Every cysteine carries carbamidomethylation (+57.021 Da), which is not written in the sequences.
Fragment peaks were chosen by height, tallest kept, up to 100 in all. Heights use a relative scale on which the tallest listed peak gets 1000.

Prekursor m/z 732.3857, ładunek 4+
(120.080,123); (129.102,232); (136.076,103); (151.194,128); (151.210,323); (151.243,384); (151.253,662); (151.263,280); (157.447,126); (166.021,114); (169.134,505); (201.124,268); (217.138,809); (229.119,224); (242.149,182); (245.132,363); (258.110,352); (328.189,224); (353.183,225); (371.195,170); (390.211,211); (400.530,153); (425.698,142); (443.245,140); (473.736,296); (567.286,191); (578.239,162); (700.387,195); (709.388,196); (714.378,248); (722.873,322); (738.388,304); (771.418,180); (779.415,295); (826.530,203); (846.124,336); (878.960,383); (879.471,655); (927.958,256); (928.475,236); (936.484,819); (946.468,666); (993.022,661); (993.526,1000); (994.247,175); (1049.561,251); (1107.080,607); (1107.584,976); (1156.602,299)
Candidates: {"LMEQLVDILDAQLQELKPSEKDSAGR": "90%"}
PTMs: none
Elemental formula: C125H212N34O44S
Theoretical neutral mass: 2925.5117 Da
Matched intensity: 65%
Backbone bonds with an ion: 11 of 25
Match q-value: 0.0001
Species: Homo sapiens
Observed mass: 2925.514 Da
Residues the ladder does not order: L1-M2, E3-L5, A11-Q12, Q14-K17, P18-D22, S23-R26
Ion assignments:
mz,ion
201.124,int DI-CO
217.138,a2+
229.119,int DI
242.149,int QL
245.132,b2+
258.110,int EQ
328.189,int LVD
353.183,int EQL-H2O
371.195,int EQL
390.211,y4+
473.736,y9++
714.378,b6+
722.873,y13++
738.388,y20+++
771.418,y21+++
779.415,y14++
878.960,y16++
927.958,y17-NH3++
936.484,y17++
946.468,y9+
993.022,y18++
993.526,y18++ isotope
1049.561,y19++
1107.080,y20++
1107.584,y20++ isotope
1156.602,y21++

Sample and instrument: Organism of origin: Homo sapiens. Sample conditions: strain: HAP1; material: cells; genotype: ADO knockout, transfected with JUNB-FLAG plasmid; health: chronic myelogenous leukemia derived cell line; treatment: non-targeting control siRNA; dose: 25 nM siRNA; medium: IMDM; extract: JUNB-FLAG immunoprecipitation (Flag-Trap), Arg-C digest. For these measurements the instrument was Orbitrap Eclipse and fragmentation was done by HCD.